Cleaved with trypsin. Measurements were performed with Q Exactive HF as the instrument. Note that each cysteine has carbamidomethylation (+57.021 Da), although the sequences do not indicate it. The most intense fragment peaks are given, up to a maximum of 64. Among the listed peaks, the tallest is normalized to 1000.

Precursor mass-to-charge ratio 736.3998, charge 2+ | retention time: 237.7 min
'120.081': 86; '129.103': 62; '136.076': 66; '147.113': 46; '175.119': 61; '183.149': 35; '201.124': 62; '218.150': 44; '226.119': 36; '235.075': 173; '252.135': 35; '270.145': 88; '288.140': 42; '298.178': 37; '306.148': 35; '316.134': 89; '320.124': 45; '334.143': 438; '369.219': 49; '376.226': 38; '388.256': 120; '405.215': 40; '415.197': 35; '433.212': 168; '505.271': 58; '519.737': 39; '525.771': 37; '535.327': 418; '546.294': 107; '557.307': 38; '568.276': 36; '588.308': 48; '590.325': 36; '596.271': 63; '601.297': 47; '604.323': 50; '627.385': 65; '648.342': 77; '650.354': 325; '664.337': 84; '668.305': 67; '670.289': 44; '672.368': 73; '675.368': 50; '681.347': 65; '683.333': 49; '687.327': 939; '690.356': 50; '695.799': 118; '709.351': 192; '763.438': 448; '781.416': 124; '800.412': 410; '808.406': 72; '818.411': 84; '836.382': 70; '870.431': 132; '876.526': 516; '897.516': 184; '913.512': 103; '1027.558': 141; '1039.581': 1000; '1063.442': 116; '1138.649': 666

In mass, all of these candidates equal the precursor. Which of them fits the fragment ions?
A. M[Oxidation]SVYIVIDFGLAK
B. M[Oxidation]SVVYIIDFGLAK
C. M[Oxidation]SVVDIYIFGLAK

Answer B: M[Oxidation]SVVYIIDFGLAK. Tally of matched b and y ions: 10 for A, 14 for B and 9 for C.

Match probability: 99%
Peaks accounted for: 1039.581 = y9+ | 1138.649 = y10+ | 876.526 = y8+ | 763.438 = y7+ | 334.143 = b3+ | 535.327 = y5+ | 650.354 = y6+ | 709.351 = b6+ | 235.075 = b2+ | 433.212 = b4+ | 388.256 = y4+ | 316.134 = b3-H2O+ | 270.145 = b3-CH4SO+ | 120.081 = immonium F | 136.076 = immonium Y | 596.271 = b5+ | 201.124 = y2-NH3+ | 129.103 = y1-H2O+ | 147.113 = y1+ | 320.124 = internal DFG | 218.150 = y2+ | 405.215 = a4+ | 376.226 = internal VYI | 415.197 = b4-H2O+ | 306.148 = a3+